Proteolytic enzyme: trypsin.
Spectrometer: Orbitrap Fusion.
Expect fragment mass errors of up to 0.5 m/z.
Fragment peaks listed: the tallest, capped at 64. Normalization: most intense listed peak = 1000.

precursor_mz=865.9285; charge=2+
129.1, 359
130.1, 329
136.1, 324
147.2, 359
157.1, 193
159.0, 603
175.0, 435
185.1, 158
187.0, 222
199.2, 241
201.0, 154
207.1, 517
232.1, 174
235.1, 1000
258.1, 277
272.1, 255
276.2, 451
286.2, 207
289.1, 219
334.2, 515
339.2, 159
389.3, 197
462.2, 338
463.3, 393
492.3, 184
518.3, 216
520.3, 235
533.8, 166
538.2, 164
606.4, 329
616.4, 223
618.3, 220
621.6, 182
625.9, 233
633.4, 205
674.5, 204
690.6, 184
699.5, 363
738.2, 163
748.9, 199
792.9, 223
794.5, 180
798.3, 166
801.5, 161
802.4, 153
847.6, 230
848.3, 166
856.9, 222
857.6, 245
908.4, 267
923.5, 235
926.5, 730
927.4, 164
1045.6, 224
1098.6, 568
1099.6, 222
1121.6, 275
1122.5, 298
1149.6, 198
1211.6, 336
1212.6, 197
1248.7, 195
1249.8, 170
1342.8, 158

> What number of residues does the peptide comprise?
The peptide is 14 residues long.

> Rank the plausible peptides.
1. YAVWLGDHRDEIEK (99%)

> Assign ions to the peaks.
129.1 y1-H2O, 147.2 y1, 159.0 imm(W), 207.1 a2, 235.1 b2, 258.1 y2-H2O, 276.2 y2, 334.2 b3, 389.3 y3, 492.3 a4, 518.3 y4, 520.3 b4, 606.4 y10 2+, 616.4 y5-NH3 or b5-NH3, 633.4 b5 or y5, 699.5 y11 2+, 748.9 y12 2+, 792.9 b13 2+, 856.9 p-H2O 2+, 926.5 y7, 927.4 y7 M+1, 1098.6 y9, 1099.6 y9 M+1, 1211.6 y10, 1212.6 y10 M+1, 1342.8 b11